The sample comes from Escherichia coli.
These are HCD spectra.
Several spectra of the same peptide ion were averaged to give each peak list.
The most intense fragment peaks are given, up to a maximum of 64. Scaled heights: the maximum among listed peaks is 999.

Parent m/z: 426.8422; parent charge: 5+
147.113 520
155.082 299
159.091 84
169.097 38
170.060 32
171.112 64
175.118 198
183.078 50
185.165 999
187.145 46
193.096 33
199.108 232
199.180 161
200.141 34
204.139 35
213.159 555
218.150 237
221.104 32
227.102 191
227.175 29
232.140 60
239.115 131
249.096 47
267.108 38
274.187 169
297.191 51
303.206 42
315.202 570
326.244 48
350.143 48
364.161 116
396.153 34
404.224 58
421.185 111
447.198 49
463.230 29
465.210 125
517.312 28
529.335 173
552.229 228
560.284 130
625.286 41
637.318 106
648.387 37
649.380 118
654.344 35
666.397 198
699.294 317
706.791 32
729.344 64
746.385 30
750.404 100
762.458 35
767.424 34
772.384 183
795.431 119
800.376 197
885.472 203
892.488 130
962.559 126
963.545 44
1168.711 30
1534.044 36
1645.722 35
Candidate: IVIAHRGASGYLPEHTLPAK, 0.99
Calculated monoisotopic mass: 2129.1746 Da | Backbone bonds with an ion: 11 of 19 | Species: Escherichia coli | Order not fixed by the main ion series: A4-G10, Y11-L12, T16-L17
Interpreted peaks: 147.113 is y1+ | 169.097 is int. PA | 185.165 is a2+ | 199.108 is int. PE-CO | 200.141 is y2-H2O+ | 213.159 is b2+ | 218.150 is y2+ | 221.104 is int. HT-H2O | 227.102 is int. PE | 239.115 is int. HT | 249.096 is int. EH-H2O | 267.108 is int. EH | 297.191 is y3-H2O+ | 315.202 is y3+ | 326.244 is b3+ | 364.161 is int. PEH | 404.224 is y19^5 | 465.210 is int. PEHT | 529.335 is y5+ | 648.387 is y6-H2O+ | 666.397 is y6+ | 795.431 is y7+ | 892.488 is y8+ | 962.559 is b10+